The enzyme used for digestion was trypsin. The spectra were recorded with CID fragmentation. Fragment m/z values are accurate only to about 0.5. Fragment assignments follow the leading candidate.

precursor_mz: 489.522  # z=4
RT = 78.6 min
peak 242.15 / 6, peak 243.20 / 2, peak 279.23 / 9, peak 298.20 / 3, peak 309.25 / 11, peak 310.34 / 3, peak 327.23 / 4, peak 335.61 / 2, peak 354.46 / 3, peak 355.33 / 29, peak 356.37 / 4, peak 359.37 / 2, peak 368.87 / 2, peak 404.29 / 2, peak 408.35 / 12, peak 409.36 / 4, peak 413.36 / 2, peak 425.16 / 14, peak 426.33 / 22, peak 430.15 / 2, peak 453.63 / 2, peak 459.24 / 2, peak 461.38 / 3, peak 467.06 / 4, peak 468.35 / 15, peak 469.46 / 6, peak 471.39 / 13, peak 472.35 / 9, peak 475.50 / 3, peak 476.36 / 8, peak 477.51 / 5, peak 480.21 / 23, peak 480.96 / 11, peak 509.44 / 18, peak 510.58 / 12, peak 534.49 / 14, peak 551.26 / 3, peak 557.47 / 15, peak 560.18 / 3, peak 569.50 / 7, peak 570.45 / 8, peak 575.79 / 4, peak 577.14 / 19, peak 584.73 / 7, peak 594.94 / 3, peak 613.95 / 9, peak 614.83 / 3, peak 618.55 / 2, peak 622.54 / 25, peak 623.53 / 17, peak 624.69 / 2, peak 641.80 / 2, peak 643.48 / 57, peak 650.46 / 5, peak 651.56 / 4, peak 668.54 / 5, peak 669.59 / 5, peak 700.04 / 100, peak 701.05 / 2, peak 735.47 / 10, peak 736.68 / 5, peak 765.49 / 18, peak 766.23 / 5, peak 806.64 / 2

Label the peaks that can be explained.
298.20 (y(2) +IR(+10)); 355.33 (y(3) +G); 426.33 (y(4) +A); 557.47 (y(5) +M); 279.23 (y(5)^2); 643.48 (b(11)^2); 700.04 (b(12)^2 +I); 765.49 (b(13)^2 +M); 408.35 (y(4)-18); 534.49 (b(9)-18^2 or b(14)^3); 356.37 (y(3)+i)

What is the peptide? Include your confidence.
LIIHEPTR(+10)DEAIMAGIR(+10) (confident, 99%)